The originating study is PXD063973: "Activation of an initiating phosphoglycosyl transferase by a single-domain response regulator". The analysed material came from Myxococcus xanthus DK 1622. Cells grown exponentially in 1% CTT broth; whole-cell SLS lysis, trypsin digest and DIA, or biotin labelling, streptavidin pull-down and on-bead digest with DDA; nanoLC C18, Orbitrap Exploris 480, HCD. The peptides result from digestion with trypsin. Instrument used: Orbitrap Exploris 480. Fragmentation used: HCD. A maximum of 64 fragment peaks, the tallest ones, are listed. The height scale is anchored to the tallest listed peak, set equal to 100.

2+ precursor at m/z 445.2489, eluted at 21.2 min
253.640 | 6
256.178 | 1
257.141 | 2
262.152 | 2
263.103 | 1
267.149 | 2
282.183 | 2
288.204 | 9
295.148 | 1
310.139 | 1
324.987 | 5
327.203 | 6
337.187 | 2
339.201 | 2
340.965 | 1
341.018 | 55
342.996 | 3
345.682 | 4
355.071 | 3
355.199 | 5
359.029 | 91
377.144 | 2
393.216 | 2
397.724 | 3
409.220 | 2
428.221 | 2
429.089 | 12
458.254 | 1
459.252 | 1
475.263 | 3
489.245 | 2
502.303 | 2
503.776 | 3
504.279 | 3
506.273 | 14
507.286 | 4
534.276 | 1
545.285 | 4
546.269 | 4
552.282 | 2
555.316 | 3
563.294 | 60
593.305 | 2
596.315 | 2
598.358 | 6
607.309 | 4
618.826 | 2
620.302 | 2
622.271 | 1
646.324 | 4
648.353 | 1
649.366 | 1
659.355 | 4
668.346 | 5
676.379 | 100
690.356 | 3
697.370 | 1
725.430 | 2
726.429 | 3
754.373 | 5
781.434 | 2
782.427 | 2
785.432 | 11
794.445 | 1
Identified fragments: 262.152: y2, 409.220: y3, 506.273: y4, 253.640: y4^2+, 563.294: y5, 676.379: y6, 327.203: b3, 489.245: y4-NH3, 545.285: y5-H2O, 546.269: y5-NH3, 659.355: y6-NH3, 697.370: b7-H2O
Matches:
  NVIGPFSR, probability 0.99
Bonds covered: 5 of 7; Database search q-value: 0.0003; Source protein: Bifunctional protein GlmU (glmU, Q1DCI1); Position in protein: 327-334; Stretches of unproven order: N1-V2, S7-R8